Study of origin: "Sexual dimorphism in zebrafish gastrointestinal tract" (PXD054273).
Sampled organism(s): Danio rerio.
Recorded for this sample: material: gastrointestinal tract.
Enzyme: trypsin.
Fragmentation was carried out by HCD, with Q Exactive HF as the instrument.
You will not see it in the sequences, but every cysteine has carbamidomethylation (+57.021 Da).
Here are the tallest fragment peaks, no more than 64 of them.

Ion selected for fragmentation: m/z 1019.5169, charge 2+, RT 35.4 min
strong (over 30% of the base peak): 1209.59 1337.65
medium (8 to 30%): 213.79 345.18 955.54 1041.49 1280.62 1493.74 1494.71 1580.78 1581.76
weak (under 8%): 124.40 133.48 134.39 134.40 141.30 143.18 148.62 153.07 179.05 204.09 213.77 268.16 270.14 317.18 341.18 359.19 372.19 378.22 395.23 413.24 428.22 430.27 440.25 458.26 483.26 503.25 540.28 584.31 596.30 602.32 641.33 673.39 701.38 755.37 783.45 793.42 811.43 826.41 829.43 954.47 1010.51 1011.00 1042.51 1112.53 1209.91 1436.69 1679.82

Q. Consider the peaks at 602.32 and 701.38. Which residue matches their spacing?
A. The match is valine (V): gap 99.06, residue mass 99.07.

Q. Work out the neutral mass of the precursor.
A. The m/z less the proton mass (1.00728), all multiplied by 2, is 2037.019 Da.

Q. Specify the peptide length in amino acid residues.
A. The peptide has 23 residues.

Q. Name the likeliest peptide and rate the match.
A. LSSAVSGVGAPASGAASAGTYTR (0.99)

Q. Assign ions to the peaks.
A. {"y4+": 540.28, "y7+": 755.37, "y8+": 826.41, "y10+": 954.47, "y11+": 1041.49, "y12+": 1112.53, "y13+": 1209.59, "y14+": 1280.62, "y15+": 1337.65, "y16+": 1436.69, "y17+": 1493.74, "y18+": 1580.78, "y19+": 1679.82, "b4+": 359.19, "b5+": 458.26, "b7+": 602.32, "b8+": 701.38, "b10+": 829.43, "b3-H2O+": 270.14, "b4-H2O+": 341.18, "b5-H2O+": 440.25, "b7-H2O+": 584.31, "b10-H2O+": 811.43, "b20-H2O+": 1581.76, "a5+": 430.27, "precursor-H2O++": 1010.51, "precursor-NH3++": 1011.00, "internal-SSAV": 345.18}

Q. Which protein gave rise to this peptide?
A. chitinase (chia.6, F1QJL0), residues 273 to 295.

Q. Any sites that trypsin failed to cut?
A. Zero.

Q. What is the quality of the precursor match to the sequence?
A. m/z calculated: 1019.5136. Resulting error: +3.2 ppm.

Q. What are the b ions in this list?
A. b4, b5, b7, b8 and b10.